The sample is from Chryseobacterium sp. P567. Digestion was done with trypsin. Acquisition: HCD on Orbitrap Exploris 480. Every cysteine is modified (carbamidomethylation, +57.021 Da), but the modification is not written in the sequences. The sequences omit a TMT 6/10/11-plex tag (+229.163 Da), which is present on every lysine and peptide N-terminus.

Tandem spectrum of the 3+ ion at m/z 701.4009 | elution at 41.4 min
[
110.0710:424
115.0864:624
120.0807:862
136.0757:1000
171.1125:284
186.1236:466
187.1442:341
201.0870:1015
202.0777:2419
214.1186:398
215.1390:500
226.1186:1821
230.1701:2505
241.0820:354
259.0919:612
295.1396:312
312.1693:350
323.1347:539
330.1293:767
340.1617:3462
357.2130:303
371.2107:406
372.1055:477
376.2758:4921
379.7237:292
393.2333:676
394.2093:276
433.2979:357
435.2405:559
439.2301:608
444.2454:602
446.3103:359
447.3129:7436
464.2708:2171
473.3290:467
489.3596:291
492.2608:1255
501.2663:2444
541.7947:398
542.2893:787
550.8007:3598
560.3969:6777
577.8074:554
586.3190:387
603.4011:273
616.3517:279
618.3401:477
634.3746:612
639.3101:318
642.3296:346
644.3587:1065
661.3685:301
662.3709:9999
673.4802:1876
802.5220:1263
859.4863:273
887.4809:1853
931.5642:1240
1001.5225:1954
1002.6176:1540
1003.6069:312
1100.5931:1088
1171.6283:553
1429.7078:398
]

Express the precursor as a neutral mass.
2101.181 Da, where the mass equals 3 times (m/z − 1.00728).

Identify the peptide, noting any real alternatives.
YAPTPQNVAEEIIAK
Est. probability: 0.99

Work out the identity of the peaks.
136.0757: imm(Y)
171.1125: int VA
186.1236: int NV-CO
201.0870: int AE
214.1186: int NV
226.1186: int PQ
230.1701: whole tag
241.0820: int EE-H2O
259.0919: int EE
330.1293: int AEE
340.1617: int PQN
376.2758: y1
393.2333: b1
439.2301: int PQNV
447.3129: y2
464.2708: b2
560.3969: y3
634.3746: a4
639.3101: int PQNVAE
644.3587: b4-H2O
662.3709: b4
673.4802: y4
802.5220: y5
859.4863: a6
887.4809: b6
931.5642: y6
1001.5225: b7
1100.5931: b8
1171.6283: b9
1429.7078: b11

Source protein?
Elongation factor G (fusA, A0A0N0ZTG8, Chryseobacterium indologenes), residues 688 to 702.

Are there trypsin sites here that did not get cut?
Count: 0.

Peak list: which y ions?
y1, y2, y3, y4, y5 and y6.